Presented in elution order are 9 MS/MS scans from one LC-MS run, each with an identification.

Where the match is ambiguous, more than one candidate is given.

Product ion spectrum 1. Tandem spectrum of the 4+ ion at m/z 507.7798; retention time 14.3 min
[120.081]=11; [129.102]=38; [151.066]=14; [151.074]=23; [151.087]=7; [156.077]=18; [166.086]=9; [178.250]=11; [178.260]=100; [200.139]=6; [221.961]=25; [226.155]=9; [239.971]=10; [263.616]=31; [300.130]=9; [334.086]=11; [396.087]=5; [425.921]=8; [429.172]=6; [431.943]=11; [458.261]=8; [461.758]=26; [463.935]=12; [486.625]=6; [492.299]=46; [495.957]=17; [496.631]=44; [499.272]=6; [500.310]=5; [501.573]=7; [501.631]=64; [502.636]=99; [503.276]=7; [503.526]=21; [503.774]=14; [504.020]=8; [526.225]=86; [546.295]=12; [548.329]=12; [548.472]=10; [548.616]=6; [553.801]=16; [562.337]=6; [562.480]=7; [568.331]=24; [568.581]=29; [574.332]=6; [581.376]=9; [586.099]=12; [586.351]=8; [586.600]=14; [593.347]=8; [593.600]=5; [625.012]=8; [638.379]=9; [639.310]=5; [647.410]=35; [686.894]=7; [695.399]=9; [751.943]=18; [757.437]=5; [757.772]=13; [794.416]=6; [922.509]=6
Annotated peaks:
  120.081 immonium F
  156.077 y(1)
  263.616 y(5)++
  300.130 y(3)
  425.921 b(11)+++
  429.172 y(4)
  461.758 b(8)++
  463.935 b(12)+++
  501.631 b(13)+++
  503.276 prec-H2O++++
  503.526 prec-NH3++++
  503.774 prec-NH3++++ M+1
  526.225 y(5)
  546.295 b(5)
  553.801 y(10)++
  574.332 b(10)++
  581.376 PKKNI internal
  625.012 b(17)+++
  638.379 b(11)++
  639.310 y(6)
  686.894 b(12)-NH3++
  695.399 b(12)++
  751.943 b(13)++
  794.416 b(7)
  922.509 b(8)
Peptide: SRSSKTFKPKKNIPEGSH
Match confidence: very high
Other candidates: none close
Error: -0.6 ppm; Matched intensity: 37%

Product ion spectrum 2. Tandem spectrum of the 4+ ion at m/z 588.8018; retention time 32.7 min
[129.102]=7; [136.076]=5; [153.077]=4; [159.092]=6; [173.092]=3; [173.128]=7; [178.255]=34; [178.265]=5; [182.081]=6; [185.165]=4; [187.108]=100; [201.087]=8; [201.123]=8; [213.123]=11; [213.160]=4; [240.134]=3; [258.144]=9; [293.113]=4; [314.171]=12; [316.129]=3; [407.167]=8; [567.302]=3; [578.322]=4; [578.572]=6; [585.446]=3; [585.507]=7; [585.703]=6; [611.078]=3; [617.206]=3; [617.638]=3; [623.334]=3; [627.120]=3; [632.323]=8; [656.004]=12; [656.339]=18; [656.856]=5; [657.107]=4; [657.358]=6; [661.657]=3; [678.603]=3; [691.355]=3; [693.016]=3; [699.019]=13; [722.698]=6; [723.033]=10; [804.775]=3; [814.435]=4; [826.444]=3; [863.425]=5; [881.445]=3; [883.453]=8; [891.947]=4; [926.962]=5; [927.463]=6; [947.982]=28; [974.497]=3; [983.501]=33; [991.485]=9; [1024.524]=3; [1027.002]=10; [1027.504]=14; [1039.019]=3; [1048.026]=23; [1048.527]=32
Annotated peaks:
  173.092 EA-CO internal
  173.128 a(2)
  187.108 y(2)
  201.087 EA internal
  201.123 b(2)
  240.134 b(3)-H2O
  258.144 b(3)
  632.323 b(18)+++
  656.004 b(19)+++
  656.339 b(19)+++ M+1
  699.019 b(20)+++
  722.698 b(21)+++
  723.033 b(21)+++ M+1
  826.444 b(15)++
  947.982 b(18)++
  974.497 y(19)++
  983.501 b(19)++
  1039.019 b(20)-H2O++
  1048.026 b(20)++
  1048.527 b(20)++ M+1
Peptide: LSGFSFKKNKKEAGEGGEAEAPA
Match confidence: high
Other candidates: none close
Error: +1.0 ppm; Matched intensity: 56%; Source protein: Myristoylated alanine-rich C-kinase substrate (MARCKS, P29966)

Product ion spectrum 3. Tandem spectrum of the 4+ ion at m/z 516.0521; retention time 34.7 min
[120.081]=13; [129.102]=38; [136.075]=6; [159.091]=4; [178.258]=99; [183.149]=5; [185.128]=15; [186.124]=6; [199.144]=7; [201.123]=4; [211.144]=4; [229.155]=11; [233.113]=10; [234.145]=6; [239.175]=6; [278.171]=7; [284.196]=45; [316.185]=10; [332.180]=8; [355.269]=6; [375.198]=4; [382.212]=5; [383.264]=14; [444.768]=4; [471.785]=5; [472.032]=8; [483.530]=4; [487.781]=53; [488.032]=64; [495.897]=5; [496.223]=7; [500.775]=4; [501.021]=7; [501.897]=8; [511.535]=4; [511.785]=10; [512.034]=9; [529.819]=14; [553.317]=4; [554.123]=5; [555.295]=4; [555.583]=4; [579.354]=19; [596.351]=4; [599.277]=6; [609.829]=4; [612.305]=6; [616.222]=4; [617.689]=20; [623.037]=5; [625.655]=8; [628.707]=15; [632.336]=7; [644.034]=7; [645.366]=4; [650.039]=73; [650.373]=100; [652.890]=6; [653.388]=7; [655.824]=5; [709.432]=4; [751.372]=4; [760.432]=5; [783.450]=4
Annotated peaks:
  120.081 immonium F
  183.149 a(2)
  211.144 b(2)
  375.198 y(3)
  444.768 y(7)++
  487.781 y(17)++++
  488.032 y(17)++++ M+1
  529.819 y(9)++
  579.354 y(10)++
  617.689 y(16)+++
  632.336 y(5)
  650.039 y(17)+++
  650.373 y(17)+++ M+1
  652.890 y(11)++
  653.388 y(11)++ M+1
  709.432 y(12)++
  760.432 y(6)
Peptide: IPGTKM[Oxidation]IFVGIKKKEERA
Match confidence: very high
Other candidates: none close
Error: -1.1 ppm; Matched intensity: 46%; Source protein: Cytochrome c (CYCS, P99999)

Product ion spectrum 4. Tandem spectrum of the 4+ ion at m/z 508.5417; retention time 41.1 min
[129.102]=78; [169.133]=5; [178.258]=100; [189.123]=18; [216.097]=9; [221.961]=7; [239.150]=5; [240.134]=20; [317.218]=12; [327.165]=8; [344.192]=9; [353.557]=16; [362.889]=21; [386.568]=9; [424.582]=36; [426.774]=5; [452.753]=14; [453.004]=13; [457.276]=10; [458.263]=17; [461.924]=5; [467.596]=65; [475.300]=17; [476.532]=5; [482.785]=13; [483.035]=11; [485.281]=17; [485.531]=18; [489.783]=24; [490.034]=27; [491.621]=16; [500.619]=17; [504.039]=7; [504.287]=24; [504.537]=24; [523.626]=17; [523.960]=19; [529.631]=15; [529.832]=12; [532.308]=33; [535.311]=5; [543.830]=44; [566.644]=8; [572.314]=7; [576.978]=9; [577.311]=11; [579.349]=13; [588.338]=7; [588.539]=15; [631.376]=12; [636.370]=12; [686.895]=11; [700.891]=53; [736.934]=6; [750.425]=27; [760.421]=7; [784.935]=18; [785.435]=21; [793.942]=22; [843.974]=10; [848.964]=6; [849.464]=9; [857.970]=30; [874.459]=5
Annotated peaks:
  189.123 y(2)
  216.097 SQ internal
  317.218 y(3)
  344.192 SQK internal
  362.889 b(9)+++
  386.568 b(10)+++
  424.582 b(11)+++
  426.774 b(7)++
  457.276 SQKI internal
  467.596 b(12)+++
  475.300 b(8)++
  500.619 b(13)+++
  504.039 prec-H2O++++
  504.287 prec-NH3++++
  504.537 prec-NH3++++ M+1
  529.631 b(14)+++
  532.308 y(5)
  535.311 b(9)-NH3++
  543.830 b(9)++
  572.314 b(15)+++
  579.349 b(10)++
  631.376 y(6)
  636.370 b(11)++
  700.891 b(12)++
  750.425 b(13)++
  760.421 y(7)
  784.935 b(14)-H2O++
  785.435 b(14)-NH3++
  793.942 b(14)++
  848.964 b(15)-H2O++
  849.464 b(15)-NH3++
  857.970 b(15)++
  874.459 y(8)
Peptide: ELRARLLPHANEVSQKIG
Match confidence: very high
Other candidates: none close
Error: -0.4 ppm; Matched intensity: 54%; Source protein: Apolipoprotein A-IV (APOA4, P06727)

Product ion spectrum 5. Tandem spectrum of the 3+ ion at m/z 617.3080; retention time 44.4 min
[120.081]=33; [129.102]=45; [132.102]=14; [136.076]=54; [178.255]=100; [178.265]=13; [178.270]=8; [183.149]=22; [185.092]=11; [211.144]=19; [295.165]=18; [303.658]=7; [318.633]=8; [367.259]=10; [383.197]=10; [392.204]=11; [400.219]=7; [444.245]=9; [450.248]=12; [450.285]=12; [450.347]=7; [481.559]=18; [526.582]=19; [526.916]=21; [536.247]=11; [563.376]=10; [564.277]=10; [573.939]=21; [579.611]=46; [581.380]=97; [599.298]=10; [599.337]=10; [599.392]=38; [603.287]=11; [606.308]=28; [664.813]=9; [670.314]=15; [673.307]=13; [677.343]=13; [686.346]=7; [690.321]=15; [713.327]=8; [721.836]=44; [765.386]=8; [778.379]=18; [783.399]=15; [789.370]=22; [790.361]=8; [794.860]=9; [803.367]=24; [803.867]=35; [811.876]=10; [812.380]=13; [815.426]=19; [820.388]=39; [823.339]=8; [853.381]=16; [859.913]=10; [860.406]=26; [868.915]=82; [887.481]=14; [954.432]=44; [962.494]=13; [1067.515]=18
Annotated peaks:
  132.102 y(1)
  136.076 immonium Y
  183.149 a(2)
  211.144 b(2)
  295.165 y(2)
  383.197 b(7)-H2O++
  392.204 b(7)++
  579.611 y(15)+++
  603.287 y(5)
  670.314 PSENNK internal
  690.321 y(6)
  765.386 b(7)-H2O
  778.379 b(14)++
  783.399 b(7)
  811.876 y(14)-NH3++
  812.380 y(14)-NH3++ M+1
  820.388 y(14)++
  853.381 y(7)
  859.913 b(15)++
  860.406 y(15)-NH3++
  868.915 y(15)++
  954.432 y(8)
  1067.515 y(9)
Peptide: IPSENNKLTYSHGNYL
Match confidence: very high
Other candidates: none close
Error: +0.8 ppm; Matched intensity: 39%; Source protein: Vesicle-associated membrane protein 7 (VAMP7, P51809)

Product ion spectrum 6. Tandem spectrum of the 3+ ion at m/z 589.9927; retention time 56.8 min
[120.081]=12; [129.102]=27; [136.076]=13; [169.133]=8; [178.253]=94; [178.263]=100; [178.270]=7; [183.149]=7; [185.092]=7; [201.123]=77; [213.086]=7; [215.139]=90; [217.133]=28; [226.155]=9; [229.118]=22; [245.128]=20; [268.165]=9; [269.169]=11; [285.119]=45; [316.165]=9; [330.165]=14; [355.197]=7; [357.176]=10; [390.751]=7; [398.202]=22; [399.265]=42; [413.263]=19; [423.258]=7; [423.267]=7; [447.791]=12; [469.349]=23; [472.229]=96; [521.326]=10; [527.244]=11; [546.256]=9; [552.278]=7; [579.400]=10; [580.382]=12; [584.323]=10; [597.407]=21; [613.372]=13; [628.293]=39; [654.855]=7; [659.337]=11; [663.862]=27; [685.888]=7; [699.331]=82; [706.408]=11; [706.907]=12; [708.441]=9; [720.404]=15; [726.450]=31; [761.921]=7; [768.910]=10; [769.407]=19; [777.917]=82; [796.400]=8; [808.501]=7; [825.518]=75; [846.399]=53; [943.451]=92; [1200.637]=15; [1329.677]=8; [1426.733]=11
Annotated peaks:
  120.081 immonium F
  201.123 a(2)
  217.133 PF-CO internal
  229.118 b(2)
  245.128 PF internal
  285.119 y(2)
  316.165 PFA internal
  357.176 b(3)
  398.202 y(3)
  413.263 b(7)++
  469.349 KKLV internal
  472.229 y(8)++
  527.244 y(4)
  546.256 PFATE internal
  613.372 b(5)
  628.293 y(5)
  659.337 PFATEL internal
  685.888 b(12)++
  699.331 y(6)
  708.441 b(6)-H2O
  726.450 b(6)
  761.921 y(13)-NH3++
  825.518 b(7)
  846.399 y(7)
  943.451 y(8)
Peptide: DLQKKLVPFATELHE
Match confidence: very high
Other candidates: none close
Error: -0.2 ppm; Matched intensity: 51%; Source protein: Apolipoprotein A-IV (APOA4, P06727)

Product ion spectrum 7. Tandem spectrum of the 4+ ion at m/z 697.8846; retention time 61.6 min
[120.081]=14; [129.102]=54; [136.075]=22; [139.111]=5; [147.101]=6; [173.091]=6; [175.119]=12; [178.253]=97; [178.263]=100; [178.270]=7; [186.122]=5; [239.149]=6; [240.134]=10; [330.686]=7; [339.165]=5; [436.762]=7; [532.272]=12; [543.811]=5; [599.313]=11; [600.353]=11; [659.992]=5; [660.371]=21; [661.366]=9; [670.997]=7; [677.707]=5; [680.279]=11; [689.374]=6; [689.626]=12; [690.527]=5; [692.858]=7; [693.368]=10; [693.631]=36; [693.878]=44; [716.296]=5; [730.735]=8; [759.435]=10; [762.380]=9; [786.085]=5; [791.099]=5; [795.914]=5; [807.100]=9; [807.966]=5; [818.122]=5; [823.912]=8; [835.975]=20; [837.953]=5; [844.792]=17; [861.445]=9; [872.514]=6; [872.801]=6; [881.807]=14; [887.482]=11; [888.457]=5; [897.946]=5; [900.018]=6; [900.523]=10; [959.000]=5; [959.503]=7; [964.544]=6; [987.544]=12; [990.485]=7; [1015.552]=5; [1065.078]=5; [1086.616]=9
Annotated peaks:
  120.081 b(2)-H2O++
  136.075 immonium Y
  175.119 y(1)
  239.149 b(2)-H2O
  240.134 b(2)-NH3
  330.686 y(5)++
  436.762 y(7)++
  532.272 y(4)
  543.811 y(9)++
  599.313 b(5)
  600.353 y(10)++
  660.371 y(5)
  693.631 prec-NH3++++
  693.878 prec-NH3++++ M+1
  730.735 y(19)+++
  759.435 y(6)
  762.380 b(6)
  807.100 y(21)+++
  835.975 y(15)++
  844.792 y(22)+++
  861.445 b(7)
  872.514 y(7)
  887.482 y(23)+++
  900.018 y(16)++
  900.523 y(16)++ M+1
  959.000 b(17)++
  959.503 b(17)++ M+1
  964.544 y(17)++
  987.544 y(8)
  990.485 b(8)
  1015.552 b(18)++
  1065.078 b(19)++
  1086.616 y(9)
Peptide: KQINDYVEKGTQGKIVDLVKELDR
Match confidence: very high
Other candidates: none close
Error: -1.3 ppm; Matched intensity: 47%; Source protein: Alpha-1-antitrypsin (SERPINA1, P01009)

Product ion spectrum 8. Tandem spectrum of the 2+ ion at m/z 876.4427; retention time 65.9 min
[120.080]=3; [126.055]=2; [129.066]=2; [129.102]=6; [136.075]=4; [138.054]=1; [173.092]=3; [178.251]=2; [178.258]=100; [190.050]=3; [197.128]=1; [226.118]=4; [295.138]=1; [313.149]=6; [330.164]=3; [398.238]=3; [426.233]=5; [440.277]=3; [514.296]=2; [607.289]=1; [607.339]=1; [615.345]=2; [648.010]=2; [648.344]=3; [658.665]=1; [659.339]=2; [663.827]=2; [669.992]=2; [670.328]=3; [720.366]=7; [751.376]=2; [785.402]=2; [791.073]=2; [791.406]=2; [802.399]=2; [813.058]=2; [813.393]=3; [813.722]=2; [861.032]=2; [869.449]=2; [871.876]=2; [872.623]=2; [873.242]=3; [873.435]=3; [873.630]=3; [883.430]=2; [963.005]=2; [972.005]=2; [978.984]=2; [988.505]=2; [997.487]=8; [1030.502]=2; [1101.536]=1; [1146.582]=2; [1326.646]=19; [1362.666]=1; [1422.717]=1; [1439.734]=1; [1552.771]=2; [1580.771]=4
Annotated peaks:
  120.080 immonium F
  136.075 immonium Y
  295.138 b(3)-H2O
  313.149 b(3)
  330.164 y(3)
  398.238 a(4)
  426.233 b(4)
  607.289 PQAFY internal
  663.827 y(12)++
  720.366 y(7)
  751.376 b(14)-H2O++
  869.449 b(8)
  883.430 y(8)
  1030.502 y(9)
  1101.536 y(10)
  1326.646 y(12)
  1422.717 b(13)
  1439.734 y(13)
Peptide: SPQLPQAFYPVGHPVD
Match confidence: high
Other candidates: none close
Error: +1.7 ppm; Matched intensity: 25%; Source protein: Peptidyl-glycine alpha-amidating monooxygenase (PAM, P19021)

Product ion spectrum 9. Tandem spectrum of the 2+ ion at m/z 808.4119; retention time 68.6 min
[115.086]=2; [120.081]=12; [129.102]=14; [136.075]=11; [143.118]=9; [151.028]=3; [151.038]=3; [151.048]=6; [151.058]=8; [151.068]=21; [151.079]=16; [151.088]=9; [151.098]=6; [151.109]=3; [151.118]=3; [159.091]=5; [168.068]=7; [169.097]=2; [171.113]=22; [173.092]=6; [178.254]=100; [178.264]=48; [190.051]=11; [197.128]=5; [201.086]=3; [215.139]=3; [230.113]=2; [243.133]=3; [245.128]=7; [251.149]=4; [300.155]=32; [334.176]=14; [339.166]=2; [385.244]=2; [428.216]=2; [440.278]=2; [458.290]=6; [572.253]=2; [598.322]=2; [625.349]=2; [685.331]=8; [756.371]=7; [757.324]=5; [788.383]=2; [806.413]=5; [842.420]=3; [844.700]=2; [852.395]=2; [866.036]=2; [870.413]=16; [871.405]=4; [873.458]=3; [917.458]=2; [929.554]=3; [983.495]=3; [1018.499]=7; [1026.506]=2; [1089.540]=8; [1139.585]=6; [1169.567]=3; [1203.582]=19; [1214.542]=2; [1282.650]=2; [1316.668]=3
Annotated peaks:
  120.081 immonium F
  143.118 a(2)
  171.113 b(2)
  300.155 b(3)
  334.176 y(3)
  428.216 AEIN internal
  598.322 b(6)
  917.458 y(8)
  1018.499 y(9)
  1089.540 y(10)
  1139.585 y(11)-CH4SO
  1169.567 b(11)
  1203.582 y(11)
  1282.650 b(12)
  1316.668 y(12)
Peptide: VAEINATM[Oxidation]SVHLPFA
Match confidence: very high
Other candidates: none close
Error: +1.0 ppm; Matched intensity: 27%; Source protein: Septin-11 (SEPTIN11, Q9NVA2)

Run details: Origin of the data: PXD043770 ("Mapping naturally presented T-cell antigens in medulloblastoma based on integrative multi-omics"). In terms of species, the sample is from Homo sapiens. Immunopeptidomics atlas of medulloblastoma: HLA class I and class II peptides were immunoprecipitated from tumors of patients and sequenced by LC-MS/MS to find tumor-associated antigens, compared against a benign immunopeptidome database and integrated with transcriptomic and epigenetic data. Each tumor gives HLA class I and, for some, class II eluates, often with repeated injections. Tissue lysed in CHAPS buffer; HLA-I (W6/32) and HLA-II (Tü39/L243) immunoaffinity purification, TFA elution, ultrafiltration; some ZipTip C18 desalted, others direct injection; label-free DDA on Orbitrap Fusion Lumos. Take into account that no protease digestion was applied to these peptides. Data were collected with HCD fragmentation on Orbitrap Fusion Lumos.